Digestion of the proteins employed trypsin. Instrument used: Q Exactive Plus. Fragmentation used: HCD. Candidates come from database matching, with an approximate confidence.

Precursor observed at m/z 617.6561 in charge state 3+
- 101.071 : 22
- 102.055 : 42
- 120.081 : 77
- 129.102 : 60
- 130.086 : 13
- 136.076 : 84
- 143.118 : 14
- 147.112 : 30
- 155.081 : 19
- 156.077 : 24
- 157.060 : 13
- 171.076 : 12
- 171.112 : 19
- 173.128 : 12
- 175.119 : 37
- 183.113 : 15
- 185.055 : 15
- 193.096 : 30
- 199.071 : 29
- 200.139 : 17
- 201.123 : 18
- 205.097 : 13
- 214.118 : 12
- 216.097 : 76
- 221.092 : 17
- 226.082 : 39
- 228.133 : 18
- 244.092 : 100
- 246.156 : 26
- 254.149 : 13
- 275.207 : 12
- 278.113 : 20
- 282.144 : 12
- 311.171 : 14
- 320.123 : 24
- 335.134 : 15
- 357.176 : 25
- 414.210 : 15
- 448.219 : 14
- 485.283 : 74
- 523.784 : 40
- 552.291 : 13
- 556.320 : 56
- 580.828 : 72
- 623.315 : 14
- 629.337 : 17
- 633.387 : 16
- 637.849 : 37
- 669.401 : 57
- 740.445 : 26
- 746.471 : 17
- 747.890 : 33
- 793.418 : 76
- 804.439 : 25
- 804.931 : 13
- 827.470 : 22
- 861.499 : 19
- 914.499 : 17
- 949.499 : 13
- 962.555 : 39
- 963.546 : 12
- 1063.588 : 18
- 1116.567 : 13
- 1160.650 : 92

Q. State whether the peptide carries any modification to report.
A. The answer is no.

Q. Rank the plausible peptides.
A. NELGYNPTTDLTSGLKK (confident, 99%)

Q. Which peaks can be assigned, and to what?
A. E immonium (102.055), y1-18 (129.102), y1-17 (130.086), Y immonium (136.076), internal LG-28 (143.118), y1 (147.112), internal LG (171.112), internal GY-28 (193.096), a2 (216.097), internal GY (221.092), b2-18 (226.082), b2 (244.092), y2 (275.207), internal YN (278.113), internal GYN (335.134), b3 (357.176), internal LGYN (448.219), y10-17^2+ (523.784), y11^2+ (580.828), y12-17^2+ (629.337), y6 (633.387), y12^2+ (637.849), y7 (746.471), y14^2+ (747.890), y15^2+ (804.439), y8 (861.499), y9 (962.555), y10 (1063.588), y11 (1160.650)